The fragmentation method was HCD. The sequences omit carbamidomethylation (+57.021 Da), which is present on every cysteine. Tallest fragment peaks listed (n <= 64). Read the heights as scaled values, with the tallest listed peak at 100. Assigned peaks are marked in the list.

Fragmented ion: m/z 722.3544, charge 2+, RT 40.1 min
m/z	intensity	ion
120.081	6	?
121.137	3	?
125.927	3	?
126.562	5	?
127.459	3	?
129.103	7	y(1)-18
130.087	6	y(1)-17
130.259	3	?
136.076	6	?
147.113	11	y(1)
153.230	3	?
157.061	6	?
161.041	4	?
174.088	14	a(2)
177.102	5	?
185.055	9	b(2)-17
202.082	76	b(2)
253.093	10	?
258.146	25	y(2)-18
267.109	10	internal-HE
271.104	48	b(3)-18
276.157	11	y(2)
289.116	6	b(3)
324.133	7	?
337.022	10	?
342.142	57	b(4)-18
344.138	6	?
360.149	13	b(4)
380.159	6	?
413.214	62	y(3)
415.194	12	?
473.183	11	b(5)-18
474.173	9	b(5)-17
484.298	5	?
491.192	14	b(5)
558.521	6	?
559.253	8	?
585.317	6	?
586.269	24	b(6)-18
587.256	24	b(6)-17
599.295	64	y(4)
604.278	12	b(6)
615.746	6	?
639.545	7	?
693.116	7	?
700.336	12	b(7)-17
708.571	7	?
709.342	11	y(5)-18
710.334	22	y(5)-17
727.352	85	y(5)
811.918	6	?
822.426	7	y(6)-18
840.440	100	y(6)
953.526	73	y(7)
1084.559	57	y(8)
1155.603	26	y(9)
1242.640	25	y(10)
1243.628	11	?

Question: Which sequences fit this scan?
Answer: NSSAMLLQWHEK (prob. 99%)

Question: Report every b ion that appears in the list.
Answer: b2, b3, b4, b5 and b6.

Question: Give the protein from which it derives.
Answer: Actin-related protein 2/3 complex subunit 5 (ARPC5, O15511), residues 120 to 131.

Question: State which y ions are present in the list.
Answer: y1, y2, y3, y4, y5, y6, y7, y8, y9 and y10.

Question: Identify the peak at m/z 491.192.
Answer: m/z 491.192 is due to b(5), that is, the first 5 residues (NSSAM), charge 1+.